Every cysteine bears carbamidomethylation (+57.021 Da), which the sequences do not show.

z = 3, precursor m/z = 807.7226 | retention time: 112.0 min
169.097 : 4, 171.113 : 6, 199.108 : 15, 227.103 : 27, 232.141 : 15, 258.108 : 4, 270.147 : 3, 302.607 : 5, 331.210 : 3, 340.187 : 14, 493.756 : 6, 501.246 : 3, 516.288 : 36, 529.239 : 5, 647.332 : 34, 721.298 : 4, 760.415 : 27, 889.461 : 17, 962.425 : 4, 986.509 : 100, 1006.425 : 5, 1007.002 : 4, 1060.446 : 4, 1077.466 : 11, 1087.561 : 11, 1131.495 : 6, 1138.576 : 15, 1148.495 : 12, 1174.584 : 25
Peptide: VADGWTNFDAAVSTPELMGQVGR (99%)
Calculated monoisotopic mass: 2420.1431 Da; Matched intensity: 91%; Observed mass: 2420.146 Da; Residues whose order the peaks leave open: V1-A2, D3-W5, T6-D9, G19-Q20, G22-R23
Peak annotations:
- y2, 232.141
- y3, 331.210
- y5, 516.288
- y6, 647.332
- y7, 760.415
- y8, 889.461
- y9, 986.509
- y9++, 493.756
- y10, 1087.561
- y11, 1174.584
- b2, 171.113
- b5, 529.239
- b9, 1006.425
- b10, 1077.466
- b11, 1148.495
- b10-NH3, 1060.446
- b11-NH3, 1131.495
- a5, 501.246
- internal TP, 199.108
- internal PE, 227.103
- internal DAA, 258.108
- internal PEL, 340.187

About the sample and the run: The sample analysed here came from Microbacterium sp. Cleavage enzyme: trypsin. Which instrument? Q Exactive HF.